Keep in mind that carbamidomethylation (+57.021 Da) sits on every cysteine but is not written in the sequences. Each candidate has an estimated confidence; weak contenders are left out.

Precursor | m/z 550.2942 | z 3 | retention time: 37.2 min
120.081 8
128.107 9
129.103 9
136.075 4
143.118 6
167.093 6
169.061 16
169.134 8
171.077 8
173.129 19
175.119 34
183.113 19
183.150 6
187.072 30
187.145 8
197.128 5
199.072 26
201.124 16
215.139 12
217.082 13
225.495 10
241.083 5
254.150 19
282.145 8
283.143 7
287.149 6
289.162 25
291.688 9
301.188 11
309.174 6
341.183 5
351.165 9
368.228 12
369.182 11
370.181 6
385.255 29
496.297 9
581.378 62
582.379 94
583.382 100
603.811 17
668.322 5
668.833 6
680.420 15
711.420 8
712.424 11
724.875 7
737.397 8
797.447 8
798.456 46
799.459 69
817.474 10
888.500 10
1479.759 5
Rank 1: VTLESACAHALHLAR (0.99)
Mods: only the fixed ones
Molecular formula: C70H117N23O21S
Calculated mass: 1647.8515 Da
Intensity explained: 17%
Residues the ladder does not order: V1-T2, S5-C7, A10-L11, H12-A14
Explained peaks:
* 175.119 = y1 +R
* 496.297 = y4 +HLA
* 680.420 = y6 +AL
* 817.474 = y7 +H
* 888.500 = y8 +A
* 603.811 = y11^2+ +SAC
* 668.322 = y12^2+ +E
* 724.875 = y13^2+ +L
* 201.124 = b2 +VT
* 183.113 = b2-H2O
* 173.129 = a2

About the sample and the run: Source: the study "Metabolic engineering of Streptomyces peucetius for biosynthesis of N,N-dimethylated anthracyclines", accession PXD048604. Species sampled: Streptomyces peucetius subsp. caesius. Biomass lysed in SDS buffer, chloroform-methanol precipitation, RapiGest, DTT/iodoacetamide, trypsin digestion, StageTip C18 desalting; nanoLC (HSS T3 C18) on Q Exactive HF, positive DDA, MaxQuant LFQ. Digested with trypsin. Data were collected with HCD fragmentation on Q Exactive HF.